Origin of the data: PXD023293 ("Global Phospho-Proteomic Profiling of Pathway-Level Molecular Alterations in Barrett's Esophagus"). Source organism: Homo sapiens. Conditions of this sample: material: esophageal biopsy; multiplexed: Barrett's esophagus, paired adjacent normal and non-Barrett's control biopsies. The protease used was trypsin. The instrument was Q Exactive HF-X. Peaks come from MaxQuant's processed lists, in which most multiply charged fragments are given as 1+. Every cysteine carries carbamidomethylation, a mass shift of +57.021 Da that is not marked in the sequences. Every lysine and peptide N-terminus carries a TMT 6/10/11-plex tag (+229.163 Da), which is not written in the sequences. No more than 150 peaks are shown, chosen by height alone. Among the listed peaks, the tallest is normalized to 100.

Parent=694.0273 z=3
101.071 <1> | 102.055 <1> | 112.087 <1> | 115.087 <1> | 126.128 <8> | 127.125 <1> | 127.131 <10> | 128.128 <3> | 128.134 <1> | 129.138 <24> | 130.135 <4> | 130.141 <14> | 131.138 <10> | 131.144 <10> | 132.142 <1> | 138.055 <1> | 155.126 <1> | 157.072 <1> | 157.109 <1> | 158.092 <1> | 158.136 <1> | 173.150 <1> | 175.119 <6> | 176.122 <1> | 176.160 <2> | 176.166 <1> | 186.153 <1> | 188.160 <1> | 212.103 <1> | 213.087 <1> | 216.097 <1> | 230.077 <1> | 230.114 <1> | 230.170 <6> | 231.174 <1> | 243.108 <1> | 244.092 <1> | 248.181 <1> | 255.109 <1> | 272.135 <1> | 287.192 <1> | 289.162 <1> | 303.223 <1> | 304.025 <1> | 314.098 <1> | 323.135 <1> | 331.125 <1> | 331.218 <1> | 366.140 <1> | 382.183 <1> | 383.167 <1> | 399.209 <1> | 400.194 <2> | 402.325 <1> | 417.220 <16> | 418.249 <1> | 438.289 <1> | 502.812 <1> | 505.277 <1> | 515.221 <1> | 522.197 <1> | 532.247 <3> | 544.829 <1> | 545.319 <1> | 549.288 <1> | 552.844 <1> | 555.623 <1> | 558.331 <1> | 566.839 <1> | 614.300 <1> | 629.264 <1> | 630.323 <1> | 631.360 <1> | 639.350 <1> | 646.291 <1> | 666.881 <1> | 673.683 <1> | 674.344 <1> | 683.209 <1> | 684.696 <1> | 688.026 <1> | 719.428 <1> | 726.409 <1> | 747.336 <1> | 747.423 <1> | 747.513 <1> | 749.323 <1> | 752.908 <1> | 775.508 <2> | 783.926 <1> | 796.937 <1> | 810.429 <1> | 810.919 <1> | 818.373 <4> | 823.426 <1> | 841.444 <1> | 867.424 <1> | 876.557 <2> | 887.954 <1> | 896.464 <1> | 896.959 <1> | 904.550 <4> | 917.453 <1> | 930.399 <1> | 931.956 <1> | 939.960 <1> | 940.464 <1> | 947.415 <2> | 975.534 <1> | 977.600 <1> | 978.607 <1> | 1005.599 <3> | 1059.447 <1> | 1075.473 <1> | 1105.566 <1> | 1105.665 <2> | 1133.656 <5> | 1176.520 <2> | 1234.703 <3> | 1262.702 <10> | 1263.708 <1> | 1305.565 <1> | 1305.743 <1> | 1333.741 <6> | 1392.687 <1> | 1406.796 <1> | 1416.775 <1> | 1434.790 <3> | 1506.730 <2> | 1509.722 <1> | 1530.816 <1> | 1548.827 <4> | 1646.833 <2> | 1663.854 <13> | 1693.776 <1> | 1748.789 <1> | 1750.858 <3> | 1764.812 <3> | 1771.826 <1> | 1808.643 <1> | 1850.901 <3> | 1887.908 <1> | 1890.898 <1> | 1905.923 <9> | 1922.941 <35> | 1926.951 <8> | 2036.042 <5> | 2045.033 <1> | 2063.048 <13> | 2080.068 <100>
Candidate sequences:
1. TSKQ[Deamidated]TQEATNDQNR - secure, 99%
Modifications: deamidation on Q4 | Molecular formula: C78[13C]8H144N24[15N]2O33 | Calculated mass: 2079.0598 Da | Precursor mass error: +0.1 ppm | Backbone bonds with an ion: 13 of 13 | Protein match: Cornulin (CRNN, Q9UBG3) | Organism: Homo sapiens | Order taken from the database: none
Peak assignments: y1 (175.119); y2 (289.162); y3 (417.220); y4 (532.247); y5 (646.291); y6 (747.336); y7 (818.373); y8 (947.415); y9 (1075.473); y10 (1176.520); y11 (1305.565); b1 (331.218); b2 (418.249); b3 (775.508); b4 (904.550); b5 (1005.599); b6 (1133.656); b7 (1262.702); b8 (1333.741); b9 (1434.790); b10 (1548.827); b11 (1663.854); b12(2+) (896.464); y1-18 (157.109); y1-17 (158.092); y2-17 (272.135); y3-18 (399.209); y3-17 (400.194); y4-17 (515.221); y5-17 (629.264); y8-17 (930.399); b6-18(2+) (558.331); b9-18 (1416.775); b10-18 (1530.816); b11-17 (1646.833); b11-18(2+) (823.426); b12-17(2+) (887.954); a1 (303.223); a3 (747.513); a4 (876.557); a5 (977.600); a6 (1105.665); a7 (1234.703); a8 (1305.743); a9 (1406.796); precursor-18(3+) (688.026); precursor (2080.068); internal TND (331.125); Q immonium (101.071); E immonium (102.055); R-17 immonium (112.087); intact tag (230.170); tag reporter (126.128); tag reporter (127.125); tag reporter (127.131); tag reporter (128.128); tag reporter (128.134); tag reporter (129.138); tag reporter (130.135); tag reporter (130.141); tag reporter (131.138); tag reporter (131.144); tag reporter+i (132.142); y1+i (176.122); intact tag+i (231.174); a5+i (978.607); b7+i (1263.708)